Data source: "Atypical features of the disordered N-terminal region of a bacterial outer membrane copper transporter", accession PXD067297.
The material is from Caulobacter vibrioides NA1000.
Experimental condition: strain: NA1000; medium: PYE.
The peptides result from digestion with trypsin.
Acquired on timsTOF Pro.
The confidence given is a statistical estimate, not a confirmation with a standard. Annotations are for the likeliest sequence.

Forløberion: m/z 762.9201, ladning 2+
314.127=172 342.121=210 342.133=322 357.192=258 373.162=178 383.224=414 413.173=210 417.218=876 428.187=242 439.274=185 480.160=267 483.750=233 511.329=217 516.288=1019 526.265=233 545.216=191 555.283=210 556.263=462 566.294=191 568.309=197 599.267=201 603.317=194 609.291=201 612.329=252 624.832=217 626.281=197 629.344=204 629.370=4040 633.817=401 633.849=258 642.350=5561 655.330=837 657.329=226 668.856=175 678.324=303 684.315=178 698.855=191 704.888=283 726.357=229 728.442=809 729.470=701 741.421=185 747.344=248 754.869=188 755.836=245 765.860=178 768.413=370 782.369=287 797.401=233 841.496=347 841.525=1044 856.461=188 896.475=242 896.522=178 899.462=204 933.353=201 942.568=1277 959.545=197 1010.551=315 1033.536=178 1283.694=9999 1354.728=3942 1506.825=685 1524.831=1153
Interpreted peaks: 417.218 (y4), 516.288 (y5), 556.263 (int. PDQ[Deamidated]TL), 629.370 (y6), 642.350 (y12^2), 655.330 (int. PDQ[Deamidated]TLV), 668.856 (y13-18^2), 684.315 (b7), 728.442 (y7), 797.401 (b8), 841.525 (y8), 896.475 (b9), 942.568 (y9), 1283.694 (y12), 1354.728 (y13), 1524.831 (precursor)
Likeliest peptide: GLAPDQ[Deamidated]TLVLVNGAR (very likely)
PTMs: deamidation on Q6
Chemical formula: C66H113N19O22
Precursor error: -3.3 ppm
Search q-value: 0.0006
From protein: TonB-dependent outer membrane receptor (CCNA_01738, A0A0H3C848)
Organism: Caulobacter vibrioides
Order taken from the database: G1-L2, P4-Q6, N12-R15